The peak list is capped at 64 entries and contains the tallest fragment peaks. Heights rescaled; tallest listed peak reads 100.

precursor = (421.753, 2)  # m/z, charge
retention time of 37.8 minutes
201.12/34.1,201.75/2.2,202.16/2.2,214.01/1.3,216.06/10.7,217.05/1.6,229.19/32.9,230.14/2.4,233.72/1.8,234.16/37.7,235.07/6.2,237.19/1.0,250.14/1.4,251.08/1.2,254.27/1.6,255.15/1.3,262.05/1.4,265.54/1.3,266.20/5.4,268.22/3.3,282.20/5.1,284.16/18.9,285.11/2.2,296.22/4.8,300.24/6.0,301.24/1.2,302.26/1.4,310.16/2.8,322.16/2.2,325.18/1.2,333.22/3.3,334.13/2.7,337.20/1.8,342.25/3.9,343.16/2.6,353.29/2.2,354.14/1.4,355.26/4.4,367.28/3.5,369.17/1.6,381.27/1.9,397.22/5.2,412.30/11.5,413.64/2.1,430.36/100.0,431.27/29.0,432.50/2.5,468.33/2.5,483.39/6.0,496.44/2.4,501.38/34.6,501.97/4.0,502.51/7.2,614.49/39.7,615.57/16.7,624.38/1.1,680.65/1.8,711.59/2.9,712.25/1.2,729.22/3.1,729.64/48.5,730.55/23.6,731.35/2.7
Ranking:
1) LDLAPVSK 99%
Mods: none
Chemical formula: C38H67N9O12
Share of listed intensity explained: 75%
Backbone bonds with an ion: 6 of 7
Measured neutral mass: 841.491 Da
Residues the ladder does not order: S7-K8
Identified fragments:
201.12	a(2)
216.06	y(4)(2+) or y(2)-H2O
229.19	b(2)
234.16	y(2)
333.22	y(3)
342.25	b(3)
412.30	y(4)-H2O
430.36	y(4)
431.27	y(4) iso1
483.39	y(5)-H2O
501.38	y(5)
614.49	y(6)
615.57	y(6) iso1
729.64	y(7)
730.55	y(7) iso1

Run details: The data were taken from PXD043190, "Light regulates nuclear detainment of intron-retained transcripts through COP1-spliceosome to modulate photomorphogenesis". Organism of origin: Arabidopsis thaliana. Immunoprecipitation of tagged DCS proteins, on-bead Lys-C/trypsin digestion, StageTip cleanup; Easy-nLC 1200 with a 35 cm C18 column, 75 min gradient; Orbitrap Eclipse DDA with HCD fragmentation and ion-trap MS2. Conditions of this sample: genotype: DCS4 overexpression (Flag tag); treatment: immunoprecipitation bait DCS4 (Flag tag). The enzyme used for digestion was trypsin. Method used for fragmentation: HCD. Fragment tolerance: 0.5 m/z.